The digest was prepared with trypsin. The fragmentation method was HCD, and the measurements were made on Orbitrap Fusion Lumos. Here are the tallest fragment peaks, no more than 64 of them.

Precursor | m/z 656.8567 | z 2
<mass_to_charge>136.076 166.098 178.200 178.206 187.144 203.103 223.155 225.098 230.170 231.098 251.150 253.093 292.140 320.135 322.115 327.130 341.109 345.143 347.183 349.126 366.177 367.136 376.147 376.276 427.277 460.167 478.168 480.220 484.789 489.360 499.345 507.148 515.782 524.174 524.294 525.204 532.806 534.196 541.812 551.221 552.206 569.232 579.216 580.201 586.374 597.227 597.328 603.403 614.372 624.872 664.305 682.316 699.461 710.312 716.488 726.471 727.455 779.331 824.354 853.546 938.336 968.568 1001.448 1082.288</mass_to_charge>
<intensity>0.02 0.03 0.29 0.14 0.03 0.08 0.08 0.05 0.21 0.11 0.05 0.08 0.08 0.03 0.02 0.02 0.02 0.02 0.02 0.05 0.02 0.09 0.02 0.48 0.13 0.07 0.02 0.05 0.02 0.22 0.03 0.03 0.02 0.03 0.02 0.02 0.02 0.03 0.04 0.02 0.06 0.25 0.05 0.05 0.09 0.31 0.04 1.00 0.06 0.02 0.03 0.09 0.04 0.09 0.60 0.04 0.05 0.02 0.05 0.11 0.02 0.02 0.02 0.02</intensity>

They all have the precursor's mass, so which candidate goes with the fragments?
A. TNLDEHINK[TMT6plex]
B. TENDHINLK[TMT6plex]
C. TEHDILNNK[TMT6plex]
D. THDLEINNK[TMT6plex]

Selected: B, TENDHINLK[TMT6plex].

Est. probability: 99%
Ions assigned: 203.103 [a_2], 223.155 [int(HI-CO)], 225.098 [int(DH-CO)], 230.170 [cleaved tag], 231.098 [b_2], 251.150 [int(HI)], 253.093 [int(DH)], 327.130 [b_3-H2O], 345.143 [b_3], 366.177 [int(DHI)], 367.136 [int(NDH)], 376.276 [y_1], 427.277 [y_5 2+], 460.167 [b_4], 480.220 [int(NDHI)], 484.789 [y_6 2+], 489.360 [y_2], 532.806 [y_7-H2O 2+], 541.812 [y_7 2+], 569.232 [a_5], 579.216 [b_5-H2O], 580.201 [b_5-NH3], 586.374 [y_3-NH3], 597.227 [b_5], 597.328 [y_8-H2O 2+], 603.403 [y_3], 682.316 [a_6], 699.461 [y_4-NH3], 710.312 [b_6], 716.488 [y_4], 824.354 [b_7], 853.546 [y_5], 968.568 [y_6]